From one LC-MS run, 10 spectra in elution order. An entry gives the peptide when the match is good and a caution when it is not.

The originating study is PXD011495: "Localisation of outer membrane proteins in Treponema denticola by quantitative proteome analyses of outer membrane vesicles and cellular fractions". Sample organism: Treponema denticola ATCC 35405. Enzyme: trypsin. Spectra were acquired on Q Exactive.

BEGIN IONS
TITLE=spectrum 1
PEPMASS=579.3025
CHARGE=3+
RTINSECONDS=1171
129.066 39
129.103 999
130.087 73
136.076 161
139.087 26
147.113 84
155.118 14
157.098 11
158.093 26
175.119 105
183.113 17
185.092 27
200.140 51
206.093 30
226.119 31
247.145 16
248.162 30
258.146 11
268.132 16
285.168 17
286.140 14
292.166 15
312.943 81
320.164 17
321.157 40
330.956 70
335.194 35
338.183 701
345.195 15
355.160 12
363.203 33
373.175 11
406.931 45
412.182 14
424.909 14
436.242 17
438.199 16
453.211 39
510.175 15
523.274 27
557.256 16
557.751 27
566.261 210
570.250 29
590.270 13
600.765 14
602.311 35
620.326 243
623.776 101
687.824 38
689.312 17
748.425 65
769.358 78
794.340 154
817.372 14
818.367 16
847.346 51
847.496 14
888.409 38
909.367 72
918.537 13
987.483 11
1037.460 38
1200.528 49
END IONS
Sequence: AGSDKETQAVKPSTSTK selected as M+1
Certainty: 99%
Alternative assignments: none found
Mods: none
Bond coverage: 11 of 16
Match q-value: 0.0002
Fragment ions: b2 129.066 | y1-H2O 129.103 | y1-NH3 130.087 | y1 147.113 | y2 248.162 | y3 335.194 | y4 436.242 | y5 523.274 | b6-H2O 570.250 | y6-H2O 602.311 | y6 620.326 | b7 689.312 | y7 748.425 | b8 817.372 | y8 847.496 | b9 888.409 | y9 918.537 | b10 987.483

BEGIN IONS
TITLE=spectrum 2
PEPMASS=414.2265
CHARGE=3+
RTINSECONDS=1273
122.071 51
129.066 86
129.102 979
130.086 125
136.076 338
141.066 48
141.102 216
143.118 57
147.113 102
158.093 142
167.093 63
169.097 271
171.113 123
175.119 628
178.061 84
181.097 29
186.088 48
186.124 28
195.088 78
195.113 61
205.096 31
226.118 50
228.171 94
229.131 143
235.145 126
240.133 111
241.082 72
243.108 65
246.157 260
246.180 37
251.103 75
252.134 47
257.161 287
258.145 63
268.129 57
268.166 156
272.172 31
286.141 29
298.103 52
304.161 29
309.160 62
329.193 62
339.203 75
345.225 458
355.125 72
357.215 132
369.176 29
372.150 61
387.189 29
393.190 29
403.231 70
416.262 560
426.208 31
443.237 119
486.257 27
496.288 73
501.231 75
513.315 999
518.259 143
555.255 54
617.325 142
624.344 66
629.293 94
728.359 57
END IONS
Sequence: VKEEGGQPAVAR
Certainty: 99%
Alternative assignments: none found
Mods: none
Bond coverage: 8 of 11
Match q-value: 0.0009
Fragment ions: PA-CO internal 141.102 | AV-CO internal 143.118 | y1-NH3 158.093 | PA internal 169.097 | AV internal 171.113 | y1 175.119 | GQ internal 186.088 | QP internal 226.118 | b2 228.171 | y2-NH3 229.131 | KE-H2O internal 240.133 | GGQ internal 243.108 | y2 246.157 | y5 2+ 257.161 | KE internal 258.145 | PAV internal 268.166 | b3-H2O 339.203 | y3 345.225 | b3 357.215 | KEE-H2O internal 369.176 | EGGQ internal 372.150 | KEE internal 387.189 | y4 416.262 | b4 486.257 | y5-NH3 496.288 | y5 513.315 | y6-NH3 624.344 | b7 728.359

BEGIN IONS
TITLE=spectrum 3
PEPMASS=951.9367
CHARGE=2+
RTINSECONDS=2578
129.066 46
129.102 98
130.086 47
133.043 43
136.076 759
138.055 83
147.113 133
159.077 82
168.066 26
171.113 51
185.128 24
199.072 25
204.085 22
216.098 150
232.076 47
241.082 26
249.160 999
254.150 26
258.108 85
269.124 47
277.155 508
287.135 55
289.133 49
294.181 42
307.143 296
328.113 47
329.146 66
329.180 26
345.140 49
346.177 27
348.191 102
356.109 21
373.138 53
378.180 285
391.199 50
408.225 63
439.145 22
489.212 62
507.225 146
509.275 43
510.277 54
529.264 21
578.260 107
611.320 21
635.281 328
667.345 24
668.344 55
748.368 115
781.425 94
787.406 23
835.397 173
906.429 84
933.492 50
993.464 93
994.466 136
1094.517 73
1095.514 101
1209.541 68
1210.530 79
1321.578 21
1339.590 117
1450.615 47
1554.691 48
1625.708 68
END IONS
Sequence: YIASQEDTSASLGAEAC[Carbamidomethyl]K selected as M+2
Certainty: 99%
Alternative assignments: none found
Mods: carbamidomethylation on C17
Bond coverage: 14 of 17
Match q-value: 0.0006
Fragment ions: GA internal 129.066 | y1-H2O 129.102 | y1-NH3 130.086 | imm. C(cam) 133.043 | imm. Y 136.076 | y1 147.113 | AS internal 159.077 | LG internal 171.113 | IA internal 185.128 | SQ internal 216.098 | AC[Carbamidomethyl] internal 232.076 | a2 249.160 | QE internal 258.108 | ASQ-H2O internal 269.124 | b2 277.155 | ASQ internal 287.135 | y2-H2O 289.133 | y2 307.143 | GAEA internal 329.146 | ASLG internal 329.180 | SQE internal 345.140 | b3 348.191 | QED internal 373.138 | y3 378.180 | y4-H2O 489.212 | y4 507.225 | y5 578.260 | y6 635.281 | y7 748.368 | y8 835.397 | y9 906.429 | y10 993.464 | y10 isotope 994.466 | y11 1094.517 | y11 isotope 1095.514 | y12 1209.541

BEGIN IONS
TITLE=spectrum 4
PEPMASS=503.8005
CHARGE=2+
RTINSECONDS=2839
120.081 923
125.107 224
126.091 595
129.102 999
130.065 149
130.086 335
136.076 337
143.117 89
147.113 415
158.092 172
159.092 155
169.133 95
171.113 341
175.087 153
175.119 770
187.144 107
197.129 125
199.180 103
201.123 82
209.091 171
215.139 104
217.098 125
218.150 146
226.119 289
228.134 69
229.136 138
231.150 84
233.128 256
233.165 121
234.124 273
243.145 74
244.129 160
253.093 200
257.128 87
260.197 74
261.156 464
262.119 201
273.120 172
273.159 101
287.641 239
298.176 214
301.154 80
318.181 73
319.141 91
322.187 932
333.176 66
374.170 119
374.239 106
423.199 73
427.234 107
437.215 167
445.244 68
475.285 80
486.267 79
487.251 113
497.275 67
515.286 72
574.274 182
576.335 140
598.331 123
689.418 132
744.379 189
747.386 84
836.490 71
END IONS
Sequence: [Acetyl]-KFITTINK
Certainty: 90%
Alternative assignments: none found
Mods: acetylation on the N-terminus
Bond coverage: 7 of 7
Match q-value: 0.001
Fragment ions: imm. F 120.081 | y1-H2O 129.102 | y1-NH3 130.086 | a1 143.117 | y1 147.113 | b1 171.113 | y2-H2O 243.145 | y2-NH3 244.129 | y2 261.156 | b2-NH3 301.154 | b2 318.181 | y3 374.239 | y4 475.285 | b4-NH3 515.286 | y5 576.335 | y6 689.418 | y7 836.490

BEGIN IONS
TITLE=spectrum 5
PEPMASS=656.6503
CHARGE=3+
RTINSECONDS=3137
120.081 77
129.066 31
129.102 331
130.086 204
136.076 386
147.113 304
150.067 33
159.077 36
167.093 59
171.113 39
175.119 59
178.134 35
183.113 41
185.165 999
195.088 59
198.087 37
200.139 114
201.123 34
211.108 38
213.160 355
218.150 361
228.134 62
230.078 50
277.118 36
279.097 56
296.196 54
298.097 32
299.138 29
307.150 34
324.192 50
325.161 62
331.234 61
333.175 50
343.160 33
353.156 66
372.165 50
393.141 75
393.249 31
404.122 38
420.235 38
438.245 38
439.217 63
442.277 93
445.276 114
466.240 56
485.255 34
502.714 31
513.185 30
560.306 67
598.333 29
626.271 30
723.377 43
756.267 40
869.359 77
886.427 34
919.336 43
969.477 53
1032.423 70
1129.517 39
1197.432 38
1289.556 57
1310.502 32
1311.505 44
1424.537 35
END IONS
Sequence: IVIGTGHC[Carbamidomethyl]NEYYDNLAK selected as M+1
Certainty: 99%
Alternative assignments: none found
Mods: carbamidomethylation on C8
Bond coverage: 9 of 16
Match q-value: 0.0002
Fragment ions: y1-H2O 129.102 | y1-NH3 130.086 | imm. Y 136.076 | y1 147.113 | GT internal 159.077 | GH-CO internal 167.093 | IG internal 171.113 | a2 185.165 | GH internal 195.088 | y2-H2O 200.139 | y2-NH3 201.123 | b2 213.160 | y2 218.150 | NL internal 228.134 | DN internal 230.078 | YD internal 279.097 | HC[Carbamidomethyl] internal 298.097 | y3 331.234 | DNL internal 343.160 | GTGH internal 353.156 | YDN internal 393.141 | C[Carbamidomethyl]NE internal 404.122 | y4 445.276 | y5 560.306 | y7 886.427 | y9 1129.517 | y10 1289.556

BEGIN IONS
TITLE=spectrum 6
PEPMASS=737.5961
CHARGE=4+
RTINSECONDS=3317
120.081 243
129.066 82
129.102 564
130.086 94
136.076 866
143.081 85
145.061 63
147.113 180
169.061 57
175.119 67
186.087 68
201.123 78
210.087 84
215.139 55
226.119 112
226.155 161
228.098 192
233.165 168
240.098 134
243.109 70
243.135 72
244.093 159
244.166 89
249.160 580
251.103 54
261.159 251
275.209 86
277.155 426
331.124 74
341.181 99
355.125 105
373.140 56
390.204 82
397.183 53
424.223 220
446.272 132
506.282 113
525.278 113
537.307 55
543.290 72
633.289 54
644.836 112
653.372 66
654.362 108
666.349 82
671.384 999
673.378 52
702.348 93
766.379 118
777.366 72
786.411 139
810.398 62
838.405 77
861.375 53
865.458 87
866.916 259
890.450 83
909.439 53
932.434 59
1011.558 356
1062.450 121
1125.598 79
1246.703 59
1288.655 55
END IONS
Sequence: YLFLEQDSSMGGSGADYNPKDPQGNKK selected as M+1
Certainty: 99%
Alternative assignments: none found
Mods: none
Bond coverage: 18 of 26
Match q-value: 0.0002
Fragment ions: imm. F 120.081 | GA internal 129.066 | y1-H2O 129.102 | y1-NH3 130.086 | imm. Y 136.076 | GS internal 145.061 | y1 147.113 | QG internal 186.087 | LE-CO internal 215.139 | PQ internal 226.119 | PK internal 226.155 | LF-CO internal 233.165 | LE internal 243.135 | QD internal 244.093 | a2 249.160 | LF internal 261.159 | y2 275.209 | b2 277.155 | QDS internal 331.124 | PKD internal 341.181 | FLE internal 390.204 | PQGN internal 397.183 | b3 424.223 | y4 446.272 | y9 2+ 506.282 | PQGNK internal 525.278 | b4 537.307 | y11 2+ 644.836 | y6-NH3 654.362 | b5 666.349 | y6 671.384 | y12 2+ 702.348 | y14 2+ 766.379 | y7 786.411 | y16 2+ 838.405 | y17 2+ 866.916 | b7 909.439 | y18 2+ 932.434 | y9 1011.558 | y10 1125.598 | y11 1288.655

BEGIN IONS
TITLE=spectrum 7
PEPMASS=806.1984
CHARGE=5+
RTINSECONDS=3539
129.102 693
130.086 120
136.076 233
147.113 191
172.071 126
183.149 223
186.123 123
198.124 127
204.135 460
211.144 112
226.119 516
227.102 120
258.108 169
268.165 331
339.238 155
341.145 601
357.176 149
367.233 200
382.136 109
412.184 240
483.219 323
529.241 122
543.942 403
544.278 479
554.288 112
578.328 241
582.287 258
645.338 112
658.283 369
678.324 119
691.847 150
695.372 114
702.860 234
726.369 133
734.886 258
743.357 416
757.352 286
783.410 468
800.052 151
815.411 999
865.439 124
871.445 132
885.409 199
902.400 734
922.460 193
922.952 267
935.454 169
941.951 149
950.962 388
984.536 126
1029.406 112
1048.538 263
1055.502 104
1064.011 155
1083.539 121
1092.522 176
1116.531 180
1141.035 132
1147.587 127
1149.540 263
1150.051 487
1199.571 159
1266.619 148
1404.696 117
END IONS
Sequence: LYDHEVQGGTVLRPYDGPEGNVPQDAAVIKPM[Oxidation]ETEGK selected as M+1
Certainty: 98%
Alternative assignments: none found
Mods: oxidation on M32
Bond coverage: 20 of 36
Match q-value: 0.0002
Fragment ions: y1-H2O 129.102 | y1-NH3 130.086 | imm. Y 136.076 | y1 147.113 | GN internal 172.071 | y2-H2O 186.123 | PQ-CO internal 198.124 | y2 204.135 | PQ internal 226.119 | PE internal 227.102 | DAA internal 258.108 | IKP internal 339.238 | PQD internal 341.145 | EVQ internal 357.176 | DHE internal 382.136 | PQDA internal 412.184 | PQDAA internal 483.219 | b4 529.241 | y15 3+ 543.942 | y15 3+ isotope 544.278 | PQDAAV internal 582.287 | y12 2+ 645.338 | b5 658.283 | y13 2+ 702.860 | b13-NH3 2+ 726.369 | b13 2+ 734.886 | y7-CH4SO 743.357 | b6 757.352 | b14 2+ 783.410 | y15 2+ 815.411 | b7 885.409 | b16 2+ 922.460 | y8 935.454 | b17-H2O 2+ 941.951 | b17 2+ 950.962 | y9-CH4SO 984.536 | y9 1048.538 | b19-NH3 2+ 1055.502 | b19 2+ 1064.011 | y21-NH3 2+ 1083.539 | b20 2+ 1092.522 | b21-NH3 2+ 1141.035 | y10 1147.587 | b21 2+ 1149.540 | b21 2+ isotope 1150.051 | b11 1199.571 | y13 1404.696

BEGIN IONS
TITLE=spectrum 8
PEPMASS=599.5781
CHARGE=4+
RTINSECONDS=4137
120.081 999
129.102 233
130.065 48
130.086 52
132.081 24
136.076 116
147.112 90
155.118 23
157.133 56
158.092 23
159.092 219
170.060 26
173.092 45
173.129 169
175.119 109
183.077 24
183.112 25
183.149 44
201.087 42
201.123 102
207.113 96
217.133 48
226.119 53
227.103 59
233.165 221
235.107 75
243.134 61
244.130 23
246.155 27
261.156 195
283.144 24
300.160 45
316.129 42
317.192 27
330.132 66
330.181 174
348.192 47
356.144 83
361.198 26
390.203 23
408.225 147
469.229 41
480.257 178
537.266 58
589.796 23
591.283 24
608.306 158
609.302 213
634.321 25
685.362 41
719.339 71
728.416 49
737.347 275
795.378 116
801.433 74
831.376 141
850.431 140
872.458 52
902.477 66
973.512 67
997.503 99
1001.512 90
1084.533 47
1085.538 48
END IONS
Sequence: KRPELEQAGADAIISSPEEILK selected as M+1
Certainty: 60%
Alternative assignments: something else, 40%
Fragment ions: y1-H2O 129.102 | y1-NH3 130.086 | y1 147.112 | y7 2+ 408.225 | b11-NH3 2+ 589.796 | y6 728.416 | y8 902.477

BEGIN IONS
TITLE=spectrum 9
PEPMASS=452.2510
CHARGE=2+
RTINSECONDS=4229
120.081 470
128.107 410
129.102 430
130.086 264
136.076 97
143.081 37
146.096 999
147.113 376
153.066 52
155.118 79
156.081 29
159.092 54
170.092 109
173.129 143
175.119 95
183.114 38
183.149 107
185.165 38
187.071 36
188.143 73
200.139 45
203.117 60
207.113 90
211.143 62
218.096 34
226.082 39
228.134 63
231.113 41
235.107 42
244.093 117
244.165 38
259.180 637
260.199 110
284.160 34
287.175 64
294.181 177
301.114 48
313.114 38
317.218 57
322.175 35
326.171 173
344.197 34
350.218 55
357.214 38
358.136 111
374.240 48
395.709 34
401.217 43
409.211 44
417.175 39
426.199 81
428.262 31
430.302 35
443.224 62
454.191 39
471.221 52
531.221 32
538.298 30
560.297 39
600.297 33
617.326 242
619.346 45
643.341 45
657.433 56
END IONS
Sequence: [Delta:H(2)C(2)]-LFGGENLK
Certainty: 85%
Alternative assignments: something else, 15%
Mods: an acetaldehyde adduct on the N-terminus
Bond coverage: 6 of 7
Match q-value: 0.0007
Fragment ions: imm. F 120.081 | y1-H2O 129.102 | y1-NH3 130.086 | y1 147.113 | GGE-H2O internal 226.082 | GGE internal 244.093 | a2 259.180 | y2 260.199 | b2 287.175 | GEN internal 301.114 | b3 344.197 | y3-NH3 357.214 | GGEN internal 358.136 | y3 374.240 | b4 401.217 | y6-NH3 600.297 | y6 617.326

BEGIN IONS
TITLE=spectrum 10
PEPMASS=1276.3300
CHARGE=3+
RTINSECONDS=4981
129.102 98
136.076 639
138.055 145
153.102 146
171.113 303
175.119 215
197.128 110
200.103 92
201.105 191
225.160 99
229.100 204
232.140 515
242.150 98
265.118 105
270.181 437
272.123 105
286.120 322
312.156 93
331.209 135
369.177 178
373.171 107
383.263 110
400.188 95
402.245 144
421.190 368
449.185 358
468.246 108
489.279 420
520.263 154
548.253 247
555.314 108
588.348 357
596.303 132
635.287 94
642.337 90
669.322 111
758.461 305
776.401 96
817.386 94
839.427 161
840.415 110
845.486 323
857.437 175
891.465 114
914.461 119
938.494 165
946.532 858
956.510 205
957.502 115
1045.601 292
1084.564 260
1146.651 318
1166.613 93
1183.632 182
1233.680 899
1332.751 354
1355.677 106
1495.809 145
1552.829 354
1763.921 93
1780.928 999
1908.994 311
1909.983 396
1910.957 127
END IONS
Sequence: VAVLGDSNTVQVGDLTYAIGAPMGYVSTVTSGIVSAVGR selected as M+2
Certainty: 99%
Alternative assignments: none found
Mods: none
Bond coverage: 25 of 38
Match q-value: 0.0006
Fragment ions: imm. Y 136.076 | b2-H2O 153.102 | b2 171.113 | y1 175.119 | PM-CO internal 201.105 | PM internal 229.100 | y2 232.140 | AIG internal 242.150 | TY internal 265.118 | b3 270.181 | VGD internal 272.123 | PMG internal 286.120 | y3 331.209 | LGDS internal 373.171 | b4 383.263 | y4 402.245 | PMGY internal 449.185 | y5 489.279 | PMGYV internal 548.253 | b6 555.314 | y6 588.348 | PMGYVS internal 635.287 | b9-H2O 839.427 | b9-NH3 840.415 | y9 845.486 | b9 857.437 | b10-H2O 938.494 | y10 946.532 | b10 956.510 | y11 1045.601 | b11 1084.564 | y12 1146.651 | b12-NH3 1166.613 | b12 1183.632 | y13 1233.680 | y14 1332.751 | b14 1355.677 | y15 1495.809 | y16 1552.829 | y18 1780.928 | y20 1908.994 | y20 isotope 1909.983